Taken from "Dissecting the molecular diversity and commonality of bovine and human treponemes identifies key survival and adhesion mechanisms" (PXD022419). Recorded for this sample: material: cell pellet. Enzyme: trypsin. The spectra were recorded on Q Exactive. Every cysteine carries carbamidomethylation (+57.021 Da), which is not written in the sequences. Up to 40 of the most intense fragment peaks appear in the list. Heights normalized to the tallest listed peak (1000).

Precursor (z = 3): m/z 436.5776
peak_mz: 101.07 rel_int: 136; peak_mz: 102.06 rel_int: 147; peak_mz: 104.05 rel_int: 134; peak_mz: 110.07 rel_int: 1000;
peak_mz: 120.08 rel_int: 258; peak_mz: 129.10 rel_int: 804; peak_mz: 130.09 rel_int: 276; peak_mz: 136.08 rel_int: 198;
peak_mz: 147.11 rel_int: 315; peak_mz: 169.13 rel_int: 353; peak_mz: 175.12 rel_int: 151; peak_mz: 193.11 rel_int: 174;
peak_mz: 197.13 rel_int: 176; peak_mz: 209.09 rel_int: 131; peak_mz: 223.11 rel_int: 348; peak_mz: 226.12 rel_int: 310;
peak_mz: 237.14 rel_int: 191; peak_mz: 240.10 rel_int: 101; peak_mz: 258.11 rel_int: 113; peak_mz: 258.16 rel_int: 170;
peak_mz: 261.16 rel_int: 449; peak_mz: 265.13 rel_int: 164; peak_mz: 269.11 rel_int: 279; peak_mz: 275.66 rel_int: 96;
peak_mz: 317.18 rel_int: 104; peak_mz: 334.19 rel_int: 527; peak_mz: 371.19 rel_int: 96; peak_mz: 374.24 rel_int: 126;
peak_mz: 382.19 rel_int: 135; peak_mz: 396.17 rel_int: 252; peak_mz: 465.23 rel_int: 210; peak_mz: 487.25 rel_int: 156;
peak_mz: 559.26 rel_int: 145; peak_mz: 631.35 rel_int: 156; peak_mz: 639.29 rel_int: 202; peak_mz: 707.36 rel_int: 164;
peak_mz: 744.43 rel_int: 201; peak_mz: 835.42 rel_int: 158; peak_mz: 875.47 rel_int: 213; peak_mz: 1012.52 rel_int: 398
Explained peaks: 110.07 imm. H, 129.10 y1-H2O, 334.19 PVH internal, 261.16 y2, 1012.52 y8, 169.13 a2, 147.11 y1, 130.09 y1-NH3, 875.47 y7, 465.23 PVHM internal, 744.43 y6, 197.13 b2, 707.36 PVHMIE internal, 631.35 y5, 102.06 imm. E, 101.07 imm. Q, 382.19 HMI internal, 104.05 imm. M, 374.24 y3, 371.19 IEQ internal
Best candidate: VPVHMIEQINK
Match confidence: almost certain
Molecular formula: C58H98N16O16S; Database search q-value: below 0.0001